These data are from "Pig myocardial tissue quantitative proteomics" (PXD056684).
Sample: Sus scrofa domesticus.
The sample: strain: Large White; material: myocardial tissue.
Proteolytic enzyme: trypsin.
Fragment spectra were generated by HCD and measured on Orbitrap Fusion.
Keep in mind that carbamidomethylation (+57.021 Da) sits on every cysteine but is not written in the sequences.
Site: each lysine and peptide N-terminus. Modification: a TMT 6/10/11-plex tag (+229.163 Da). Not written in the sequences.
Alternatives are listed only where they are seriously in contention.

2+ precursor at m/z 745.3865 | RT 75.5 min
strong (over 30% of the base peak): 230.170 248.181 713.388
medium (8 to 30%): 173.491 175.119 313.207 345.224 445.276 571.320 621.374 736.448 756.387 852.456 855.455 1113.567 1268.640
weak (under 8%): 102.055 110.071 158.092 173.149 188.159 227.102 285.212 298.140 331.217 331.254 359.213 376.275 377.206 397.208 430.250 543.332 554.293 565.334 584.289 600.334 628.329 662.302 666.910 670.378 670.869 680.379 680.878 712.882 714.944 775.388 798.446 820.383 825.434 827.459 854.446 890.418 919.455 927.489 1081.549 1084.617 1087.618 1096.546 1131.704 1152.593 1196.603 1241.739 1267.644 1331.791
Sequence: M(+15.99)WEQVPEAVR
Probability correct: 99%
PTMs: oxidation on M1; Calculated monoisotopic mass: 1488.7598 Da; Precursor error: -0.9 ppm; Matched intensity: 51%; Bonds covered: 7 of 9; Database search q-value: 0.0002; Observed mass: 1488.758 Da; Stretches of unproven order: P6-E7, A8-V9
Fragment assignments: 102.06 [E immonium] | 158.09 [y1-17] | 175.12 [y1] | 230.17 [cleaved tag] | 345.22 [y3] | 377.21 [b1] | 554.29 [y5-17] | 571.32 [y5] | 628.33 [b3-64] | 713.39 [parent-64^2+] | 756.39 [b4-64] | 798.45 [y7] | 820.38 [b4] | 855.46 [b5-64] | 919.46 [b5] | 927.49 [y8] | 1081.55 [b7-64] | 1096.55 [y9-17] | 1113.57 [y9] | 1152.59 [b8-64]